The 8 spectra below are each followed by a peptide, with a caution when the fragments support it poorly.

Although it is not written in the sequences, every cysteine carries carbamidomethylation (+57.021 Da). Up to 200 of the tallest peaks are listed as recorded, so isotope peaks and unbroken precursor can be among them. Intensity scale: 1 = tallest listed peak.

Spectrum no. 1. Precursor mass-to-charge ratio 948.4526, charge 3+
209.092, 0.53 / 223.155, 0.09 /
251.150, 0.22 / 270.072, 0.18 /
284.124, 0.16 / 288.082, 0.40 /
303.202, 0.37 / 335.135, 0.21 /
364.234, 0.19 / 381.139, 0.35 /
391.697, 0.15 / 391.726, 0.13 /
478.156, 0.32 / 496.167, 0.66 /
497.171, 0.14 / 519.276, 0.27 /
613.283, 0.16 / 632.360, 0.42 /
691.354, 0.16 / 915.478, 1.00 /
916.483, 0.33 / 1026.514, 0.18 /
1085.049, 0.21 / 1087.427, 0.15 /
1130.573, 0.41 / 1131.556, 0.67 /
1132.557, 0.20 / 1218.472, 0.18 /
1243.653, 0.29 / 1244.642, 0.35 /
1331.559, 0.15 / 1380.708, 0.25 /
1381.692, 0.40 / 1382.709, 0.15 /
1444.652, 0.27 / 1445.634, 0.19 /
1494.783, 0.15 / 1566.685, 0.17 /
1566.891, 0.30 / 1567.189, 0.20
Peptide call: QPGDDYSNDLMLLHLSQ(deam)PADITDGVK (confidence 80%)
Interpreted peaks: 209.092 -> b2-NH3 | 223.155 -> int. LH-CO | 251.150 -> int. LH | 284.124 -> int. PAD | 288.082 -> int. GDD | 303.202 -> y3 | 364.234 -> int. LLH | 381.139 -> b4-NH3 | 496.167 -> b5-NH3 | 497.171 -> b5-NH3 13C | 519.276 -> y5 | 613.283 -> int. PADITD | 632.360 -> y6 | 691.354 -> y13^2+ | 915.478 -> y9 | 916.483 -> y9 13C | 1026.514 -> y10-H2O | 1087.427 -> b10-H2O | 1131.556 -> y11 | 1132.557 -> y11 13C | 1218.472 -> b11-H2O | 1244.642 -> y12 | 1331.559 -> b12-H2O | 1381.692 -> y13 | 1444.652 -> b13-H2O | 1445.634 -> b13-NH3 | 1494.783 -> y14

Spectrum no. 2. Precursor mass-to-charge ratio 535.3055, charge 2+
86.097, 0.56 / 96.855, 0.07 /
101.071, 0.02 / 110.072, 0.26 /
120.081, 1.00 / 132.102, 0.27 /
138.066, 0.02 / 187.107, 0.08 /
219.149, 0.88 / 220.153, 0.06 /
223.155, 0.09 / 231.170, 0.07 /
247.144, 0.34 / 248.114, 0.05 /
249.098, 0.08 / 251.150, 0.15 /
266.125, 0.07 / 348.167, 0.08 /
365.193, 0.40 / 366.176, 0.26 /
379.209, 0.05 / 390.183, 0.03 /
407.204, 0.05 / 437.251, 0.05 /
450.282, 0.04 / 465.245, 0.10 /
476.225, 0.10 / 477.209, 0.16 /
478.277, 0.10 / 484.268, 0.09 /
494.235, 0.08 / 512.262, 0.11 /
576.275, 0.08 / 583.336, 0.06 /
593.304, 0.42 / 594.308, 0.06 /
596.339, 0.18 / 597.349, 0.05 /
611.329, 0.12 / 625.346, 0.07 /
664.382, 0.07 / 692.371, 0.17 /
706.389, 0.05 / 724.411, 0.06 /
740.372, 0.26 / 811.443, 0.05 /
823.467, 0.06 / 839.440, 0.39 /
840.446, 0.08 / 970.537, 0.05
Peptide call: VFVQHIDVL (confidence 99%)
PTMs: none
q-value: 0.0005
Interpreted peaks: 86.097 -> imm(L/I) | 101.071 -> imm(Q) | 110.072 -> imm(H) | 120.081 -> imm(F) | 132.102 -> y1 | 219.149 -> a2 | 220.153 -> a2 13C | 223.155 -> int. HI-CO | 231.170 -> y2 | 247.144 -> b2 | 251.150 -> int. HI | 266.125 -> int. QH | 365.193 -> int. VQH | 366.176 -> int. HID | 379.209 -> int. QHI | 465.245 -> int. HIDV | 478.277 -> int. VQHI | 494.235 -> int. QHID | 512.262 -> int. FVQH | 583.336 -> a5 | 596.339 -> y5 | 611.329 -> b5 | 706.389 -> y6-H2O | 724.411 -> b6 | 811.443 -> a7 | 823.467 -> y7 | 839.440 -> b7 | 840.446 -> b7 13C | 970.537 -> y8

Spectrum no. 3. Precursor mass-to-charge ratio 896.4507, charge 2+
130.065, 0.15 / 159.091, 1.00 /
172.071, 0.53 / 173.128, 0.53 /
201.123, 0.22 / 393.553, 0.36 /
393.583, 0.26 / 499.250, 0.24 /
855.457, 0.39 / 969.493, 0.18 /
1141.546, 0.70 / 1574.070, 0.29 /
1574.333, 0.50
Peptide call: GNLDVDKLNGDWFSIV (confidence 90%)
PTMs: none
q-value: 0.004
Interpreted peaks: 159.091 -> imm(W) | 172.071 -> b2 | 173.128 -> int. SI-CO | 201.123 -> int. SI | 499.250 -> b5 | 855.457 -> b8 | 969.493 -> b9 | 1141.546 -> b11

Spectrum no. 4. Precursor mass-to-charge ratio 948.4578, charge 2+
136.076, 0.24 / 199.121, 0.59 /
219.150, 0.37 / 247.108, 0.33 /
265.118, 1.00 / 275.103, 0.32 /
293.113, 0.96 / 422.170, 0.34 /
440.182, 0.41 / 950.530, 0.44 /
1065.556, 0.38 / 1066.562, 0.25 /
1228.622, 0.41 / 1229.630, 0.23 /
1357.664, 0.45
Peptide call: EYFVEYDGGNTFTILK (confidence 90%)
PTMs: none
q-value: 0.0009
Interpreted peaks: 136.076 -> imm(Y) | 265.118 -> a2 | 275.103 -> b2-H2O | 293.113 -> b2 | 422.170 -> b3-H2O | 440.182 -> b3 | 950.530 -> y9 | 1065.556 -> y10 | 1066.562 -> y10 13C | 1228.622 -> y11 | 1229.630 -> y11 13C | 1357.664 -> y12

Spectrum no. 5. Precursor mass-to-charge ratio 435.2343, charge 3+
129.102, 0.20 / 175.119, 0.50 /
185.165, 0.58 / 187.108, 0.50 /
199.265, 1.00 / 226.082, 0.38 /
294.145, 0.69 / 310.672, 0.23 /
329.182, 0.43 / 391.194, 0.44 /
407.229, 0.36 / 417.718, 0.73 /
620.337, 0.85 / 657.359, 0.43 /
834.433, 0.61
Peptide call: ENIIDVTKTDR (confidence 80%)
Interpreted peaks: 175.119 -> y1 | 226.082 -> b2-H2O | 310.672 -> y5^2+ | 329.182 -> a3 | 391.194 -> y3 | 417.718 -> y7^2+ | 620.337 -> y5 | 834.433 -> y7

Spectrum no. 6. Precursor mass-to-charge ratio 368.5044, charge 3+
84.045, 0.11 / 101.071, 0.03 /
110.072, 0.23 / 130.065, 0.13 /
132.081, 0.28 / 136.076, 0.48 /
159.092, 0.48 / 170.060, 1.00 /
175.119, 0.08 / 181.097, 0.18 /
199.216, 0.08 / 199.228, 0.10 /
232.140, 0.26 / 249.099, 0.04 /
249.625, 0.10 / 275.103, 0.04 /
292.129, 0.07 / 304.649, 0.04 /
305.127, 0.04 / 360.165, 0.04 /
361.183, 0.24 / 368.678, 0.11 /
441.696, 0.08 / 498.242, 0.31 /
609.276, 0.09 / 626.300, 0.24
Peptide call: WYQQHEGR (confidence 99%)
PTMs: none
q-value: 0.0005
Interpreted peaks: 84.045 -> imm(E-H2O) | 101.071 -> imm(Q) | 110.072 -> imm(H) | 136.076 -> imm(Y) | 159.092 -> imm(W) | 175.119 -> y1 | 181.097 -> y3^2+ | 232.140 -> y2 | 249.625 -> y4^2+ | 292.129 -> int. YQ | 304.649 -> y5-H2O^2+ | 361.183 -> y3 | 498.242 -> y4 | 609.276 -> y5-NH3 | 626.300 -> y5

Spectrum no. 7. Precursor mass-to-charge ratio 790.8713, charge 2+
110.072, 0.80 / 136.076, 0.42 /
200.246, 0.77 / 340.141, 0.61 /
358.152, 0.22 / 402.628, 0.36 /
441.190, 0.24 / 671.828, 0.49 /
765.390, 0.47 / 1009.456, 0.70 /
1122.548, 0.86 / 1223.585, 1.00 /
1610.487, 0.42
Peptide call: GYHTIEDEALYNR (confidence 90%)
PTMs: none
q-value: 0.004
Protein match: Adenosine deaminase (Ada, Q920P6)
Interpreted peaks: 110.072 -> imm(H) | 136.076 -> imm(Y) | 340.141 -> b3-H2O | 358.152 -> b3 | 441.190 -> b4-H2O | 671.828 -> y11-H2O^2+ | 765.390 -> y6 | 1009.456 -> y8 | 1122.548 -> y9 | 1223.585 -> y10

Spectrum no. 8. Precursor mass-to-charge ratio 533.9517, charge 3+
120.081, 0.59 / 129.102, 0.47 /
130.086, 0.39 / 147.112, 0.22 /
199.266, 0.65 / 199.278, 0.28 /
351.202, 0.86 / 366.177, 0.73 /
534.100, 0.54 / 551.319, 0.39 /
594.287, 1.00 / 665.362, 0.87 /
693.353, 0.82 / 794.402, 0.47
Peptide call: VEHIDVLENSLGFK (confidence 99%)
PTMs: none
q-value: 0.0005
Protein match: Lipocalin/cytosolic fatty-acid binding domain-containing protein (Mup4-ps5, M0R620)
Interpreted peaks: 120.081 -> imm(F) | 129.102 -> y1-H2O | 130.086 -> y1-NH3 | 147.112 -> y1 | 351.202 -> y3 | 366.177 -> b3 | 551.319 -> y5 | 594.287 -> b5 | 665.362 -> y6 | 693.353 -> b6 | 794.402 -> y7

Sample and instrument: The sample was obtained from Rattus norvegicus. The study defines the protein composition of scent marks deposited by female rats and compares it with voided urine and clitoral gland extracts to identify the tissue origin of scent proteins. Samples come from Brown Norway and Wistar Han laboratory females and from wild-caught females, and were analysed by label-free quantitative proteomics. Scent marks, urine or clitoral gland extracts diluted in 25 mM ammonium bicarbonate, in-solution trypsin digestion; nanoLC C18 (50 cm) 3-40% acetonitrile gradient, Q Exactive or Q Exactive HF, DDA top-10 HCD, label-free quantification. The proteins underwent trypsin digestion.